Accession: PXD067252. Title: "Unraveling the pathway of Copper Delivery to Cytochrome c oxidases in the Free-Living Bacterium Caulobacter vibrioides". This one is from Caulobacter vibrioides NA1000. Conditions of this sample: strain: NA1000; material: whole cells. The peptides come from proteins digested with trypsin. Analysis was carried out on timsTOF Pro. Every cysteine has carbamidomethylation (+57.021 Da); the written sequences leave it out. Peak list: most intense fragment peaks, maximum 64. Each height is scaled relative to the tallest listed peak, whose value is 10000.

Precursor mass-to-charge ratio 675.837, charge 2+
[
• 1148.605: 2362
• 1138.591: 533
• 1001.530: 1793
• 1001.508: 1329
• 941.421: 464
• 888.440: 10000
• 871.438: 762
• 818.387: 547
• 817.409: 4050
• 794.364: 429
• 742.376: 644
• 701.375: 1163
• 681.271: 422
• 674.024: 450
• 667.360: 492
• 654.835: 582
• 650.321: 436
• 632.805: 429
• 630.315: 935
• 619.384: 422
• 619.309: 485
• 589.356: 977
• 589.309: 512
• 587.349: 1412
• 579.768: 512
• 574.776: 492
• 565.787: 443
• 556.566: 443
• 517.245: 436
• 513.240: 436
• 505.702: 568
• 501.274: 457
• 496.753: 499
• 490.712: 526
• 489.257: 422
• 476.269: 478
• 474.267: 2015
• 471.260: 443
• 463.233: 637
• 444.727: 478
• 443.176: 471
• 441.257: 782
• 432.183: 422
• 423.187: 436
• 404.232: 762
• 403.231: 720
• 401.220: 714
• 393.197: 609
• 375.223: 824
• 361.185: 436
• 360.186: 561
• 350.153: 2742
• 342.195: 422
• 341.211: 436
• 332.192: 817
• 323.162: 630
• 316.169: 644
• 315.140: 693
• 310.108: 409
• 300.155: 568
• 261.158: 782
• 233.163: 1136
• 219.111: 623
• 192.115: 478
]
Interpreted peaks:
- 361.19: y3
- 474.27: y4
- 587.35: y5
- 817.41: y7
- 888.44: y8
- 444.73: y8 2+
- 1001.53: y9
- 501.27: y9 2+
- 1148.61: y10
- 350.15: b3
- 463.23: b4
- 565.79: y10-H2O 2+
- 300.16: int. LAD
Likeliest peptide: MAFLADDLLEGR
Estimated probability: 0.99
Modifications: none | Formula: C59H95N15O19S | Share of listed intensity explained: 47% | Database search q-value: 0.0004 | Organism: Caulobacter vibrioides | Order not shown by the fragments: M1-A2, E10-R12